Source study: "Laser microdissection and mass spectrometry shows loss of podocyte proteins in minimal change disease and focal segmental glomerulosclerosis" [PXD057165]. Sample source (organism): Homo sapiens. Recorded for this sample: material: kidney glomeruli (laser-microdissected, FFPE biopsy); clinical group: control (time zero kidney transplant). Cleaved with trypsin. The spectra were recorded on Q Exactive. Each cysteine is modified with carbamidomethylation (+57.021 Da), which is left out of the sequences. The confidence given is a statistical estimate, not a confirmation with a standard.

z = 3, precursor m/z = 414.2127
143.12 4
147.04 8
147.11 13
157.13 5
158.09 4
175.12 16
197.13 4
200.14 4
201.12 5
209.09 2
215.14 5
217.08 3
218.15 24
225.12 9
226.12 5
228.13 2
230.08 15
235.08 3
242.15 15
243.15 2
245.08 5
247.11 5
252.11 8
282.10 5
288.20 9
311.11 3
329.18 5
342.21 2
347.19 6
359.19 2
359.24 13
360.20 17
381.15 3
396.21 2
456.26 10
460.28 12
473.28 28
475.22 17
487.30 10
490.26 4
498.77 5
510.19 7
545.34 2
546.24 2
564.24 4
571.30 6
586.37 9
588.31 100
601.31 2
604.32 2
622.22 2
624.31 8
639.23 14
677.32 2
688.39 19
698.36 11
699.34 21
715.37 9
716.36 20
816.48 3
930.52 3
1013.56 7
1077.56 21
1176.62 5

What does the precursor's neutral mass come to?
1239.616 Da; that is (m/z − 1.00728) times 3.

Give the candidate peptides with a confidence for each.
YM(ox)NKVELEAK 99%

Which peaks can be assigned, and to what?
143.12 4 ?
147.04 8 ?
147.11 13 y1
157.13 5 ?
158.09 4 ?
175.12 16 ?
197.13 4 ?
200.14 4 y2-H2O
201.12 5 y2-NH3
209.09 2 ?
215.14 5 ?
217.08 3 ?
218.15 24 y2
225.12 9 ?
226.12 5 ?
228.13 2 ?
230.08 15 ?
235.08 3 ?
242.15 15 ?
243.15 2 ?
245.08 5 ?
247.11 5 b2-CH4SO
252.11 8 ?
282.10 5 ?
288.20 9 ?
311.11 3 b2
329.18 5 y3-H2O
342.21 2 ?
347.19 6 y3
359.19 2 ?
359.24 13 ?
360.20 17 ?
381.15 3 ?
396.21 2 ?
456.26 10 ?
460.28 12 y4
473.28 28 ?
475.22 17 ?
487.30 10 ?
490.26 4 ?
498.77 5 ?
510.19 7 ?
545.34 2 ?
546.24 2 ?
564.24 4 ?
571.30 6 y5-H2O
586.37 9 ?
588.31 100 b5-CH4SO
601.31 2 ?
604.32 2 ?
622.22 2 ?
624.31 8 ?
639.23 14 ?
677.32 2 ?
688.39 19 y6
698.36 11 ?
699.34 21 ?
715.37 9 ?
716.36 20 ?
816.48 3 y7
930.52 3 y8
1013.56 7 y9-CH4SO
1077.56 21 y9
1176.62 5 ?